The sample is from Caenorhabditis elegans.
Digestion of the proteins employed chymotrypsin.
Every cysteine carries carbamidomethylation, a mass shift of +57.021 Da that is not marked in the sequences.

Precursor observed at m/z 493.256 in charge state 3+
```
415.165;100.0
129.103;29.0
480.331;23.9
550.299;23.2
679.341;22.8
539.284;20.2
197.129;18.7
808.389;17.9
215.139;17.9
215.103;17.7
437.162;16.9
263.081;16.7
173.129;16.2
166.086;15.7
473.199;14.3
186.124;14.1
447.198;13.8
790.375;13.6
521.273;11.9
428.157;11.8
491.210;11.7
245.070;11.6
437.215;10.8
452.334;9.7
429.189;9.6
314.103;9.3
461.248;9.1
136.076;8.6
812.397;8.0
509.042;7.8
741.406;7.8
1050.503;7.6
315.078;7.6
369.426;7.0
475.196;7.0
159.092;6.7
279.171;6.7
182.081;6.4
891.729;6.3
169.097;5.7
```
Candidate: ELGKEIEEIRDF
Posterior probability: 0.99
Alternative assignments: n/a
Mods: none | Formula: C65H104N16O23 | Calculated monoisotopic mass: 1476.7460 Da | Explained intensity: 27% | Bond coverage: 6 of 11 | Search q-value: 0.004 | Protein: Nucleoporin p58/p45 (npp-4, Q9XWK3) | Protein's organism: Caenorhabditis elegans | Precursor neutral mass: 1476.746 Da | Peptide ends: one end was not made by the enzyme | Residues the ladder does not order: E1-K4, E5-I6, R10-D11
Fragment matches:
| m/z | ion |
|---|---|
| 550.299 | y4 |
| 679.341 | y5 |
| 539.284 | b5-H2O |
| 808.389 | y6 |
| 215.139 | a2 |
| 166.086 | y1 |
| 790.375 | y6-H2O |
| 521.273 | b9²⁺ |
| 437.215 | y3 |
| 1050.503 | y8 |